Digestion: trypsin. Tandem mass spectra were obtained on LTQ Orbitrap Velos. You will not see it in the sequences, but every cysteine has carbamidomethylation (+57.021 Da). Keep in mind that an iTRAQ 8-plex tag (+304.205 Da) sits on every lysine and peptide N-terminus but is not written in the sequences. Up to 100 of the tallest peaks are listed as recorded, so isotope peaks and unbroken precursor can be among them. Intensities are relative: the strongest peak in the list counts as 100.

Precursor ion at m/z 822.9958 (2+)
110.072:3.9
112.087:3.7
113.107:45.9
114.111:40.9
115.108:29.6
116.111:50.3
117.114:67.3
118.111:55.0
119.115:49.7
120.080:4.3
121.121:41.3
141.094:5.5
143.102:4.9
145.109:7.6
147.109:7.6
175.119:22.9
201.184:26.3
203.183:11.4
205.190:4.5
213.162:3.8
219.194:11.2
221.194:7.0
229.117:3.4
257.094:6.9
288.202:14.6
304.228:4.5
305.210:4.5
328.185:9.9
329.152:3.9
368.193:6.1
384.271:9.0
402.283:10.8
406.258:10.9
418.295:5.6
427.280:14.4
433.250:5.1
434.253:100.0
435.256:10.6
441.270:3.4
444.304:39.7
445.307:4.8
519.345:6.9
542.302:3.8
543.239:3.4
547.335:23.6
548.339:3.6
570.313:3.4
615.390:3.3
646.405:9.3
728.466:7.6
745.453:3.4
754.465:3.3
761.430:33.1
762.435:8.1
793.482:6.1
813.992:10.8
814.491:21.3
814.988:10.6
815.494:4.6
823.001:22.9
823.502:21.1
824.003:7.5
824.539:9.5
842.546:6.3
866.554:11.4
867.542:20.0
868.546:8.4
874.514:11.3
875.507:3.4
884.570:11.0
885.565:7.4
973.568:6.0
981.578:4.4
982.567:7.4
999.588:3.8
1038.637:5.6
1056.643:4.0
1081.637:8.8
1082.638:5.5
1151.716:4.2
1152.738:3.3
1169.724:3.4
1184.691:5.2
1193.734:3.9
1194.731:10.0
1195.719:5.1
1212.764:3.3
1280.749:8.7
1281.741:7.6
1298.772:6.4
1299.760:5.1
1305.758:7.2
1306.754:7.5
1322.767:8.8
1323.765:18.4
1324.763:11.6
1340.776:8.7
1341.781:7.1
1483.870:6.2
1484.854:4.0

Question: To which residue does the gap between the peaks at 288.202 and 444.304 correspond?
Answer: Observed 156.102, residue mass 156.101, matched to arginine (R).

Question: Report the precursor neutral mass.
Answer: Taking the proton mass 1.00728 off the m/z and then multiplying by 2 gives 1643.977 Da.

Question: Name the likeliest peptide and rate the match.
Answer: EIVDLVLDRIR
Assignment confidence: firm, 99%

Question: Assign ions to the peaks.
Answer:
- imm R-NH3, 112.087
- reporter, 113.107
- reporter, 114.111
- reporter, 115.108
- reporter, 116.111
- reporter, 117.114
- reporter, 118.111
- reporter, 119.115
- reporter, 121.121
- y(1), 175.119
- internal DL, 229.117
- y(2), 288.202
- whole tag, 305.210
- internal IVD, 328.185
- a(1), 406.258
- y(3)-NH3, 427.280
- b(1), 434.253
- b(1) iso1, 435.256
- internal IVDL, 441.270
- y(3), 444.304
- y(3) iso1, 445.307
- a(2), 519.345
- y(4)-NH3, 542.302
- b(2), 547.335
- b(2) iso1, 548.339
- b(3), 646.405
- y(6)-NH3, 754.465
- b(4), 761.430
- b(4) iso1, 762.435
- p-H2O^2, 813.992
- p-NH3^2, 814.491
- p-NH3^2 iso1, 814.988
- p-NH3^2 iso2, 815.494
- p^2, 823.001
- p^2 iso1, 823.502
- p^2 iso2, 824.003
- y(7)-H2O, 866.554
- y(7)-NH3, 867.542
- y(7)-NH3 iso1, 868.546
- b(5), 874.514
- y(7), 884.570
- b(6), 973.568
- y(8)-H2O, 981.578
- y(8)-NH3, 982.567
- y(8), 999.588
- y(9)-NH3, 1081.637
- y(9)-NH3 iso1, 1082.638
- y(10)-H2O, 1193.734
- y(10)-NH3, 1194.731
- b(9)-NH3, 1340.776
- b(9)-NH3 iso1, 1341.781